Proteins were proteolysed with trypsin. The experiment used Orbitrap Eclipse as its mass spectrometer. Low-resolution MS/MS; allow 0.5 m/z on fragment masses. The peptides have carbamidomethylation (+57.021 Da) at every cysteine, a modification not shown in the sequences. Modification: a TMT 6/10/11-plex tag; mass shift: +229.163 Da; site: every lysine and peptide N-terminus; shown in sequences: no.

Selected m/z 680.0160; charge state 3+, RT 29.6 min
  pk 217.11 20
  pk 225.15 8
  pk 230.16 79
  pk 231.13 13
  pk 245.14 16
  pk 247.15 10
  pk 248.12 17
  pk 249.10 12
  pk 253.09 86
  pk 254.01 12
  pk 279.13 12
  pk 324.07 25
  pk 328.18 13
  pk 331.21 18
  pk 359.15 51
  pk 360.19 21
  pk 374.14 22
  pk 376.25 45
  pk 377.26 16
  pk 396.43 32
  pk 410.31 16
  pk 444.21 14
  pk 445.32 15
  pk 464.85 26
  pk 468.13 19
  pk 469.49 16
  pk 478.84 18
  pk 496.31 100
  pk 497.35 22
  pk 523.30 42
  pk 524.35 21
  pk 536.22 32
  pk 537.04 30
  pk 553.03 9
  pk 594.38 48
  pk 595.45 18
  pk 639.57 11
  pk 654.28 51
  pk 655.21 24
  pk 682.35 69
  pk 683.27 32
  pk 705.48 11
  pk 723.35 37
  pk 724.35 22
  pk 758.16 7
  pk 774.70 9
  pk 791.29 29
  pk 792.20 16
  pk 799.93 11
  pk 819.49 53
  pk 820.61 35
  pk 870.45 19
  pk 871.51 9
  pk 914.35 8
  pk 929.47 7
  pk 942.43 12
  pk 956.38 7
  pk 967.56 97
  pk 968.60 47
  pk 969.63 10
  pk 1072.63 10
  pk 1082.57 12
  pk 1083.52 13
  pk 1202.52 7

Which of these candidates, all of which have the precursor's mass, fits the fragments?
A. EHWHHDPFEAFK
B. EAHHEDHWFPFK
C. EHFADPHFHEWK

Option A, EHWHHDPFEAFK.

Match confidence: 0.99
Identified fragments:
mz,ion
496.31,b2
967.56,y6
682.35,b3
819.49,b4
359.15,b1
654.28,a3
594.38,y3
968.60,y6 M+1
376.25,y1
523.30,y2
723.35,y4
820.61,b4 M+1
683.27,b3 M+1
536.22,b6++
497.35,b2 M+1
724.35,y4 M+1
870.45,y5
478.84,b5++
595.45,y3 M+1
331.21,a1
410.31,b4++
377.26,y1 M+1
1082.57,y7
705.48,y4-H2O
871.51,y5 M+1
1202.52,y8-NH3
758.16,b10++
956.38,b5